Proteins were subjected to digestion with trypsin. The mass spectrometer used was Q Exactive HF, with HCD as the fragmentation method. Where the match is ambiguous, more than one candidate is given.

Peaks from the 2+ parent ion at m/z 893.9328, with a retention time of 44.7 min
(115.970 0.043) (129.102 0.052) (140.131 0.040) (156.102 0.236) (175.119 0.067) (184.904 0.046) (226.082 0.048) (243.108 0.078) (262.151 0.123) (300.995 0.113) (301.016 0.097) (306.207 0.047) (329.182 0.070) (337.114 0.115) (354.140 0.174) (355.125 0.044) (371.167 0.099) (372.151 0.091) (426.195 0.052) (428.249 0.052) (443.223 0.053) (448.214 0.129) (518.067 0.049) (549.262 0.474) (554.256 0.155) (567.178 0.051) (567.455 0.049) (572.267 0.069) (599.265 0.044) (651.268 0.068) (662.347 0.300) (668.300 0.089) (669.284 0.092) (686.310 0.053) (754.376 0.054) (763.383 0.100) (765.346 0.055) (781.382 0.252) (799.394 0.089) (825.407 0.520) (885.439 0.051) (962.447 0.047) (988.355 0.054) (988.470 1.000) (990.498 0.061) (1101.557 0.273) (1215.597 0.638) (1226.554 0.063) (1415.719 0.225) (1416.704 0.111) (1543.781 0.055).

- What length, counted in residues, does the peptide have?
  Peptide length = 14 residues.

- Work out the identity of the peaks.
  175.119 y1 +R; 262.151 y2 +S; 448.214 y4 +GE; 549.262 y5 +T; 662.347 y6 +I; 825.407 y7 +Y; 988.470 y8 +Y; 1101.557 y9 +I; 1215.597 y10 +N; 1415.719 y11 +K[Lactyl]; 1543.781 y12 +Q; 372.151 b3 +ENQ; 572.267 b4 +K[Lactyl]; 686.310 b5 +N; 799.394 b6 +I; 763.383 y12-18^2; 226.082 b2-18; 354.140 b3-18; 355.125 b3-17; 554.256 b4-18; 668.300 b5-18; 669.284 b5-17; 781.382 b6-18; 243.108 int NQ; 329.182 int QK[Lactyl]; 428.249 int K[Lactyl]NI; 443.223 int NQK[Lactyl]

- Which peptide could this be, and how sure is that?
  1. ENQK[Lactyl]NIYYITGESR: good, 90%

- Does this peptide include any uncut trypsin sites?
  Zero.